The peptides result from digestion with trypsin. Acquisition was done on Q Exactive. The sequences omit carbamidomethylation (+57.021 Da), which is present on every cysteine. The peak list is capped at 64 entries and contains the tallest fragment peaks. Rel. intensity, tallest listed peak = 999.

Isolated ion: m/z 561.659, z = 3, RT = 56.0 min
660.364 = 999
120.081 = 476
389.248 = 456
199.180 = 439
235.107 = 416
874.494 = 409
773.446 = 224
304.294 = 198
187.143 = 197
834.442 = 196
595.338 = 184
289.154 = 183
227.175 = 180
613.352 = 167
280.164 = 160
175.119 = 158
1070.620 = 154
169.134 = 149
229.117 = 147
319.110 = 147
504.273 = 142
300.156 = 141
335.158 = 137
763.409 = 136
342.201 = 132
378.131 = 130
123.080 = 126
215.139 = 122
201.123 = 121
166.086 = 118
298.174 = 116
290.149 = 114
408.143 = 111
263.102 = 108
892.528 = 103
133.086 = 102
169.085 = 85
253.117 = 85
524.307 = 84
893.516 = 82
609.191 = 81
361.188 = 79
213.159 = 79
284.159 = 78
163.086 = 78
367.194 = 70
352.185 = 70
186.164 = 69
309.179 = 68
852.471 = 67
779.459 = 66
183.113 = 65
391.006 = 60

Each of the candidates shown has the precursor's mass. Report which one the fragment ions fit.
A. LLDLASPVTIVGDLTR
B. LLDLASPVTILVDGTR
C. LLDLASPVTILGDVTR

Pick A, LLDLASPVTIVGDLTR. In terms of matched b and y ions, the counts are 10 for A, 8 for B and 8 for C.

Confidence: secure, 98%
Assigned peaks: 175.12 is y1, 183.11 is int(VT-H2O), 187.14 is int(TI-CO), 199.18 is a2, 201.12 is int(VT), 213.16 is int(IV), 215.14 is int(TI), 227.18 is b2, 229.12 is int(LD), 280.16 is int(PVT-H2O), 284.16 is int(SPV), 298.17 is int(PVT), 300.16 is int(DLA), 342.20 is b3, 389.25 is y3, 504.27 is y4, 595.34 is b6-H2O, 613.35 is b6, 660.36 is y6, 773.45 is y7, 874.49 is y8, 1070.62 is y10